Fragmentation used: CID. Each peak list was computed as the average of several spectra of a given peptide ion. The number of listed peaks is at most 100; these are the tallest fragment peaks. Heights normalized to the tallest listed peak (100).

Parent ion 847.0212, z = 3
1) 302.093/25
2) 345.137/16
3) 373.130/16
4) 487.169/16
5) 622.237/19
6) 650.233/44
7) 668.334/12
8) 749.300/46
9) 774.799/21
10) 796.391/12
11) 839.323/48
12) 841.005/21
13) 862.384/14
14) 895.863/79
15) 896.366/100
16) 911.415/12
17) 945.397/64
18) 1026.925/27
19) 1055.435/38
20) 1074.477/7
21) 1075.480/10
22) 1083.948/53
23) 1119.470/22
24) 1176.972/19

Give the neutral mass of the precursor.
2538.042 Da, from (m/z − 1.00728) × 3.

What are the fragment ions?
302.093 (b3), 345.137 (a4), 373.130 (b4), 487.169 (b6), 622.237 (a7), 650.233 (b7), 668.334 (y6), 749.300 (b8), 774.799 (y13^2), 796.391 (y7), 839.323 (y14^2), 841.005 (parent-H2O^3), 862.384 (b9), 895.863 (y15^2), 896.366 (y15^2 13C), 911.415 (y8), 945.397 (y16^2), 1026.925 (y17^2), 1055.435 (y18^2), 1074.477 (y9), 1083.948 (y19^2), 1119.470 (y20^2), 1176.972 (y21^2)

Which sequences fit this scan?
1. GEDAGGYVLEDDDEYDQDAHVAR	99%

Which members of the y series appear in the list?
y6, y7, y8, y9, y13, y14, y15, y16, y17, y18, y19, y20 and y21.

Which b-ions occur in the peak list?
b3, b4, b6, b7, b8 and b9.

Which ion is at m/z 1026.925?
The peak at m/z 1026.925 comes from y17^2, that is, the last 17 residues (YVLEDDDEYDQDAHVAR), charge 2+.